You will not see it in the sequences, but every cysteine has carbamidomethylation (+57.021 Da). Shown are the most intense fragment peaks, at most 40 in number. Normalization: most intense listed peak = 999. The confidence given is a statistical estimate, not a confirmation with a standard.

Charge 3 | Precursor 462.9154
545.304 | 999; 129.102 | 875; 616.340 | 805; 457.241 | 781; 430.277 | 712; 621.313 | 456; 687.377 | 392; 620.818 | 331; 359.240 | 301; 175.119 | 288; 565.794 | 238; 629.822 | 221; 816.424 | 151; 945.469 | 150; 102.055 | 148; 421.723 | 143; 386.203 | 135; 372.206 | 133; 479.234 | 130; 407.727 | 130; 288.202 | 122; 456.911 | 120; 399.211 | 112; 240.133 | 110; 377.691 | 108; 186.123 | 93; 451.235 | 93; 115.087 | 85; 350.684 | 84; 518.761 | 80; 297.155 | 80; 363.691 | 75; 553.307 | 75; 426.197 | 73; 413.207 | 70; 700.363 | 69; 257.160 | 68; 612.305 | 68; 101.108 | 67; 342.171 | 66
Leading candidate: KQGKQ[+0.9840]EAADAALR
P(correct): 99%
Alternative assignments: none
Modifications: deamidation on Q5 | From protein: Double-stranded RNA-specific adenosine deaminase (ADAR, P55265) | Location: 778-790 | Organism: Homo sapiens | Neutral mass: 1385.724 Da | Stretches of unproven order: G3-K4
Annotated peaks: a1 101.108, imm(E) 102.055, y1 175.119, int(GK) 186.123, b2-NH3 240.133, b2 257.160, y2 288.202, b3-NH3 297.155, b6-NH3 2+ 342.171, b6 2+ 350.684, y3 359.240, b7-NH3 2+ 377.691, b7 2+ 386.203, b8-NH3 2+ 413.207, b8 2+ 421.723, y4 430.277, precursor-H2O 3+ 456.911, precursor-NH3 3+ 457.241, b9 2+ 479.234, y5 545.304, b5-H2O 553.307, y11 2+ 565.794, y6 616.340, y12-H2O 2+ 620.818, y12-NH3 2+ 621.313, y12 2+ 629.822, y7 687.377, b6 700.363, y8 816.424, y9 945.469

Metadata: The sample material stems from Homo sapiens. Recorded for this sample: strain: HEK-293T; material: cells. Cleavage enzyme: trypsin. Instrument and fragmentation method: Q Exactive, HCD.